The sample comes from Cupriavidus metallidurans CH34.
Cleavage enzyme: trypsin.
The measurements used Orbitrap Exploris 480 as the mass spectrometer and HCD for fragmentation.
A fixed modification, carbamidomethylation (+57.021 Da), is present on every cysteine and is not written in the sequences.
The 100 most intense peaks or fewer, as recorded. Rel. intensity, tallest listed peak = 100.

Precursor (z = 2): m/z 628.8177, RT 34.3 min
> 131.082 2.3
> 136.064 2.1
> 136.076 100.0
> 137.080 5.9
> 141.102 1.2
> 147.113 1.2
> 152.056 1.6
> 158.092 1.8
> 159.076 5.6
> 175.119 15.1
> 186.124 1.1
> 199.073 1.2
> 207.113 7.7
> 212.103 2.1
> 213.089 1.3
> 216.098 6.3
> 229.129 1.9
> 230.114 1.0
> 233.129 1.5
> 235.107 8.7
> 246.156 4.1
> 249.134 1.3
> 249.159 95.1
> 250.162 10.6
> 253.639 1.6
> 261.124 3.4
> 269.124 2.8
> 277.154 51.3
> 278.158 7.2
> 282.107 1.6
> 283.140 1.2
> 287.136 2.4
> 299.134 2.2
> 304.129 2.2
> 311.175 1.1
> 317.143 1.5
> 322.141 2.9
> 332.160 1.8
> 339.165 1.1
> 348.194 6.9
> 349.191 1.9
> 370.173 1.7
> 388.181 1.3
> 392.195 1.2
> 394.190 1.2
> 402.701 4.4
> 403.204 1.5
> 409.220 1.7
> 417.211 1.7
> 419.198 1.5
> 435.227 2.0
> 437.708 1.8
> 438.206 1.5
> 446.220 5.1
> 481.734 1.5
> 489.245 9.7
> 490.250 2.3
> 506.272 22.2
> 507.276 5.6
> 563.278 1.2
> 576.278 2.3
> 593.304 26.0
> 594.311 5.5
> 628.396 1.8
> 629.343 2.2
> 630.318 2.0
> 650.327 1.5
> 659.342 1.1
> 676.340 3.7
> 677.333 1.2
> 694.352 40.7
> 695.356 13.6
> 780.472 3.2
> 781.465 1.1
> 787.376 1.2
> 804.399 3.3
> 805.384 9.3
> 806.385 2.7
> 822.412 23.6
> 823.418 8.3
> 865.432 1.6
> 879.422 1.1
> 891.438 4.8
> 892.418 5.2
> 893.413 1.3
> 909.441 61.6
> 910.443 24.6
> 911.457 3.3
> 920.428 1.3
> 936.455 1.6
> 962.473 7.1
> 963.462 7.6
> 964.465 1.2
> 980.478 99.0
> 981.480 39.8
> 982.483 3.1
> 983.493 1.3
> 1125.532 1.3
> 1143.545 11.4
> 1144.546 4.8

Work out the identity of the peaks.
136.076 imm Y, 980.478 y9, 249.159 a2, 909.441 y8, 277.154 b2, 694.352 y6, 981.480 y9 isotope, 593.304 y5, 910.443 y8 isotope, 822.412 y7, 506.272 y4, 175.119 y1, 695.356 y6 isotope, 1143.545 y10, 250.162 a2 isotope, 489.245 y4-NH3, 805.384 y7-NH3, 235.107 internal-YA, 823.418 y7 isotope, 207.113 internal-YA-CO, 278.158 b2 isotope, 962.473 y9-H2O, 348.194 b3, 216.098 internal-SQ, 137.080 imm Y isotope, 507.276 y4 isotope, 159.076 internal-AS, 594.311 y5 isotope, 892.418 y8-NH3, 446.220 y8-H2O 2+, 891.438 y8-H2O, 1144.546 y10 isotope, 402.701 y7-H2O 2+, 246.156 y2, 676.340 y6-H2O, 261.124 internal-PY, 804.399 y7-H2O, 982.483 y9 2nd isotope, 322.141 internal-YAS, 269.124 internal-ASQ-H2O, 806.385 y7-NH3 isotope, 287.136 internal-ASQ, 490.250 y4-NH3 isotope, 576.278 y5-NH3, 131.082 internal-AS-CO, 299.134 internal-SQT-H2O, 304.129 internal-YAS-H2O, 212.103 internal-QT-H2O, 435.227 b4, 229.129 y2-NH3, 158.092 y1-NH3, 332.160 internal-PYA, 417.211 b4-H2O, 409.220 y3, 403.204 y7-H2O 2+ isotope, 481.734 y9-H2O 2+, 233.129 internal-PY-CO, 317.143 internal-SQT, 1125.532 y10-H2O, 388.181 internal-ASQT, 983.493 y9 3rd isotope, 563.278 b5, 392.195 y3-NH3, 339.165 y6-NH3 2+, 230.114 internal-QT

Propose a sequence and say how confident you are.
LYASQTSPYAR
ID confidence: near certain
Also possible: -

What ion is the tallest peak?
m/z 136.076 is due to imm Y, that is, the immonium ion of tyrosine.

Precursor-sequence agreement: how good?
Referenced to the computed m/z of 628.8171, the error is +0.9 ppm.